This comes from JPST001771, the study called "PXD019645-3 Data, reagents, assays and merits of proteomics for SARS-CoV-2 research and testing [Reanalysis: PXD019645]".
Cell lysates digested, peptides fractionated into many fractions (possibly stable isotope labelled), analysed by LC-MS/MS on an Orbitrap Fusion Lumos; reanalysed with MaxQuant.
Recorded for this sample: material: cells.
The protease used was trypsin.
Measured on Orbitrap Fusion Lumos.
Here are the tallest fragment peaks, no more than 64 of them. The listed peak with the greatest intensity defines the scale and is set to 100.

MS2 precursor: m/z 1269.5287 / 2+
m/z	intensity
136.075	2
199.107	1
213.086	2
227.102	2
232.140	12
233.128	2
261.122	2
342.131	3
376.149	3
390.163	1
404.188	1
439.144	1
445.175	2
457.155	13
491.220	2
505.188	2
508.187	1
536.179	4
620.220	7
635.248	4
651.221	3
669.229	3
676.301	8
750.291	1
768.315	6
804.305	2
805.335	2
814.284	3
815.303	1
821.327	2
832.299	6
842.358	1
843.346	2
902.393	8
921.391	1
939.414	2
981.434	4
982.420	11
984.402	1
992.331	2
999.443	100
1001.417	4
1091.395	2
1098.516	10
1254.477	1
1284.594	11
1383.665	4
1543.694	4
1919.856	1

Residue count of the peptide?
The peptide is 22 residues long.

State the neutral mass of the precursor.
2537.043 Da, which is the difference m/z − 1.00728 multiplied by 2.

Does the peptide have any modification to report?
Yes, list carbamidomethylation on C9.

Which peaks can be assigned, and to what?
Y immonium (136.075), internal-PE-CO (199.107), internal-DP (213.086), internal-PE (227.102), y2 (232.140), a2 (233.128), b2 (261.122), internal-PED (342.131), internal-PDY (376.149), b3 (390.163), y4 (404.188), internal-PEDD (457.155), y5 (491.220), b4 (505.188), internal-PDYC(+57.02) (536.179), b5 (620.220), internal-PDYC(+57.02)V (635.248), y7 (676.301), a7 (804.305), y8 (805.335), b7-H2O (814.284), internal-PDYC(+57.02)VW (821.327), b7 (832.299), y9 (902.393), y10-H2O (981.434), y10-NH3 (982.420), y10 (999.443), y11 (1098.516), y12 (1284.594), y13 (1383.665), y14 (1543.694)

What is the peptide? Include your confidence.
YPEDDPDYC(+57.02)VWVPPEGQSGDGR, probability 0.99

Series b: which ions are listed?
b2, b3, b4, b5 and b7.

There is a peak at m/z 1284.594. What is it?
The peak at m/z 1284.594 belongs to y12, i.e. the last 12 residues (WVPPEGQSGDGR), charge 1+.

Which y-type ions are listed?
y2, y4, y5, y7, y8, y9, y10, y11, y12, y13 and y14.